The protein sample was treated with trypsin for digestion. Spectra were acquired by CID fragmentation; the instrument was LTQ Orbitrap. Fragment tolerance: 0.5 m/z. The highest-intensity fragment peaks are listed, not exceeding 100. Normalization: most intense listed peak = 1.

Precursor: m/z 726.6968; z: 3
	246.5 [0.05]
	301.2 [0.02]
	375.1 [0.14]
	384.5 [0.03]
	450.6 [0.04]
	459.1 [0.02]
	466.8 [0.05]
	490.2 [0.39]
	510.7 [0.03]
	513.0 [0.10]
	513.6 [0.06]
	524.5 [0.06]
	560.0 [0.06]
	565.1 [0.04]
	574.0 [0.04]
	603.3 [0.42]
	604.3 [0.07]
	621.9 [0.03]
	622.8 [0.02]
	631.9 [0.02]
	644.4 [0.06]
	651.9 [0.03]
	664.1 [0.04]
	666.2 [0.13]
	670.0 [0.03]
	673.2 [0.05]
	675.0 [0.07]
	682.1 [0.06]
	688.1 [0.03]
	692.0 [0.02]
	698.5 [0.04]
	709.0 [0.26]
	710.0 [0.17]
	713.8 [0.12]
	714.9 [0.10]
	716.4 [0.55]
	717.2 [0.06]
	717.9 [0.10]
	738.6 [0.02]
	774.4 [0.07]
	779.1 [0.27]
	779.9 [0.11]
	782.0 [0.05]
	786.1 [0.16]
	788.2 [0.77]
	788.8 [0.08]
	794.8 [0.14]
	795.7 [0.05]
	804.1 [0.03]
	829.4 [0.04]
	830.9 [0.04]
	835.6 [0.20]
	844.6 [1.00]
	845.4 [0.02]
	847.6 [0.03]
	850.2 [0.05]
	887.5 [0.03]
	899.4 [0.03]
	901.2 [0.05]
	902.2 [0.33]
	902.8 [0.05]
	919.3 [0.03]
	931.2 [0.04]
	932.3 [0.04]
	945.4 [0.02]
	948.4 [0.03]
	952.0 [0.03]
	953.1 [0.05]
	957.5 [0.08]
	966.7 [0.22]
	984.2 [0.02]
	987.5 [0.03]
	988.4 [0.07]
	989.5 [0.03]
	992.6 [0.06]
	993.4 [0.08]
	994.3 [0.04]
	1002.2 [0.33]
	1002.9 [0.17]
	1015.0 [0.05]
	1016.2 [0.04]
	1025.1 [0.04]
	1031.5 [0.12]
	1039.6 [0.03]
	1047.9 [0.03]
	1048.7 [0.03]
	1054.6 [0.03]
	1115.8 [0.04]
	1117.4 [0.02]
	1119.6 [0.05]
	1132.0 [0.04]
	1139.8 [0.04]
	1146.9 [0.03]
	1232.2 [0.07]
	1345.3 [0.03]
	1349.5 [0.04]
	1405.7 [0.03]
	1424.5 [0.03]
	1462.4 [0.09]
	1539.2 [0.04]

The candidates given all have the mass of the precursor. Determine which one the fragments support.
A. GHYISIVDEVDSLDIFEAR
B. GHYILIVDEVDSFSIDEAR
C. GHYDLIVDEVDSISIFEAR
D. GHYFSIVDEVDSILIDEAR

Result: D, GHYFSIVDEVDSILIDEAR. Matched b and y ions stand at 9 for A, 13 for B, 8 for C and 24 for D.

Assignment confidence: very strong
Fragment assignments:
m/z 375.1: y3
m/z 490.2: y4
m/z 603.3: y5
m/z 716.4: y6
m/z 829.4: y7
m/z 1031.5: y9
m/z 992.6: y17++
m/z 919.3: b8
m/z 631.9: b11++
m/z 1349.5: b12
m/z 788.2: b14++
m/z 844.6: b15++
m/z 966.7: b17++
m/z 1002.2: b18++
m/z 666.2: b12-H2O++
m/z 993.4: b18-H2O++
m/z 779.9: b14-H2O++ or b14-NH3++
m/z 902.2: b16++ or y16-H2O++
m/z 604.3: y5 M+1
m/z 717.2: y6 M+1